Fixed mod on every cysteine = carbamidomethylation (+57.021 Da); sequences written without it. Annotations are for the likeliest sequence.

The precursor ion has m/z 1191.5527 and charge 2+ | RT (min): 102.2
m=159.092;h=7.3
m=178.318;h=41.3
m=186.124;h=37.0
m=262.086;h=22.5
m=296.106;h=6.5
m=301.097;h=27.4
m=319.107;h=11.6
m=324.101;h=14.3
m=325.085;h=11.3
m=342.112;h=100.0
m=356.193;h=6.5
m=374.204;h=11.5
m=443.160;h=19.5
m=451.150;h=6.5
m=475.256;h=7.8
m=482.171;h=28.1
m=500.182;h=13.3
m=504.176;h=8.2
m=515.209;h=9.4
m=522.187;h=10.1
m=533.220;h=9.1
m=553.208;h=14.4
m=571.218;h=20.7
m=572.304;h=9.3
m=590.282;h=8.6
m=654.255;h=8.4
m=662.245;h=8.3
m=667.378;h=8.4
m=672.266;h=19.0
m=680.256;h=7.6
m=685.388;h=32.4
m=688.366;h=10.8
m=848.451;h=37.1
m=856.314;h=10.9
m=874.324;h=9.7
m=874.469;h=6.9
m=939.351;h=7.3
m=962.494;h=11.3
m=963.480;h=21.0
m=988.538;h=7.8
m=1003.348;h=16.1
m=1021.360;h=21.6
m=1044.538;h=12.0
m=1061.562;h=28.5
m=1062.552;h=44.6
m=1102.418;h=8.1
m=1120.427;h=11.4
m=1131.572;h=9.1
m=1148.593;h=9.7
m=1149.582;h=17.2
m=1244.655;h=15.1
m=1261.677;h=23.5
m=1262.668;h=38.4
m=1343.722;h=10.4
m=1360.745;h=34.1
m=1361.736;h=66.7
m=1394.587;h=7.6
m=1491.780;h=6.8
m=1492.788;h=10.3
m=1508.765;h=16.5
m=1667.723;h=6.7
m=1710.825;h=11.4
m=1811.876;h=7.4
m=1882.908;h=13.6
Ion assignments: {"342.112": "y2", "443.160": "y3", "500.182": "y4", "571.218": "y5", "672.266": "y6", "874.324": "y8", "1021.360": "y9", "1120.427": "y10", "374.204": "b4", "572.304": "b6", "685.388": "b7", "848.451": "b8", "963.480": "b9", "1062.552": "b10", "1149.582": "b11", "1262.668": "b12", "1361.736": "b13", "1508.765": "b14", "1710.825": "b16", "1811.876": "b17", "1882.908": "b18", "324.101": "y2-H2O", "482.171": "y4-H2O", "553.208": "y5-H2O", "654.255": "y6-H2O", "856.314": "y8-H2O", "1003.348": "y9-H2O", "1102.418": "y10-H2O", "356.193": "b4-H2O", "667.378": "b7-H2O", "1044.538": "b10-H2O", "1131.572": "b11-H2O", "1244.655": "b12-H2O", "1343.722": "b13-H2O", "186.124": "GK internal", "262.086": "TC internal", "301.097": "GTC-H2O internal", "319.107": "GTC internal", "451.150": "M(ox)SDT internal", "475.256": "PTLY internal", "590.282": "PTLYN(deam) internal"}
Call: STGKPTLYN(deam)VSLVM(ox)SDTAGTCY
Confidence: probable, 95%
Modified residues: deamidation on N9 and oxidation on M14
Chemical formula: C101H160N24O38S2
Theoretical neutral mass: 2381.0767 Da
Matched intensity: 74%
Bonds covered: 15 of 21
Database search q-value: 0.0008
From protein: Immunoglobulin mu heavy chain (P0DOX6)
Position in protein: 555-576
Species: Homo sapiens
Stretches of unproven order: S1-K4, P5-T6, S15-D16, C21-Y22

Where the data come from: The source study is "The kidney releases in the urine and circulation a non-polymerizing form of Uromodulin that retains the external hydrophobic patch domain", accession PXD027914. This one is from Homo sapiens. Sample details: method: Orbitrap Fusion Lumos, trypsin digest, EThcD. Cleaved with trypsin. Fragmentation used: HCD.